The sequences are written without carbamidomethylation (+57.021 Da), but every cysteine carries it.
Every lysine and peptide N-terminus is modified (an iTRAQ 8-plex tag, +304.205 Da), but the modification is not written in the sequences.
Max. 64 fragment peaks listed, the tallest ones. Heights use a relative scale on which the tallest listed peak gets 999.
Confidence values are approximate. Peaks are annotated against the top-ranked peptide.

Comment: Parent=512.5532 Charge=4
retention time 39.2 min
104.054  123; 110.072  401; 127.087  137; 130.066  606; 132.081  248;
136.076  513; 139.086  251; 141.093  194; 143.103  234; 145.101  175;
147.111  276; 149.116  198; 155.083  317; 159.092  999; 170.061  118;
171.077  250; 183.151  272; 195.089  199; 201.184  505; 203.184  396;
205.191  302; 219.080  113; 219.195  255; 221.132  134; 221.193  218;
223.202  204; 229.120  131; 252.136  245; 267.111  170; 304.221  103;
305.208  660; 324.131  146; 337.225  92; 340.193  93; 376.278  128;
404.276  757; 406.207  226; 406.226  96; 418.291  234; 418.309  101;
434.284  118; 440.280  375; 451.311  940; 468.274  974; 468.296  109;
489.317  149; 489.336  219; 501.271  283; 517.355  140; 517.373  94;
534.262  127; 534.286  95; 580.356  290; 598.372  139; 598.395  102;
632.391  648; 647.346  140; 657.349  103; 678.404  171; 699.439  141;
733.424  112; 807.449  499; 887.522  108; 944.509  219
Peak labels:
404.276 → b1+
434.284 → y1-NH3+
451.311 → y1+
517.373 → b2+
598.395 → y2+
632.391 → b3+
699.439 → y3+
887.522 → b6+
ID: VLDTPGPPGPITFK
Probability: 0.98
Mods: only the fixed ones; Formula: C82[13C]14H155N21[15N]2O25; Monoisotopic mass: 2046.1975 Da; Mass error: -6.7 ppm; Backbone bonds with an ion: 7 of 13; From protein: Titin (TTN, A0ABI8A553); Position in protein: 30588-30601; Protein's organism: Felis catus; Residues whose order the peaks leave open: T4-G6, P7-I11

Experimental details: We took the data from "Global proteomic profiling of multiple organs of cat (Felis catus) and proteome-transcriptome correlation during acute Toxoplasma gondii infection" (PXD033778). Organism(s): Felis catus. Recorded for this sample: time: 7 days post-infection. Peptides were generated by digestion with trypsin. Acquired on TripleTOF 5600.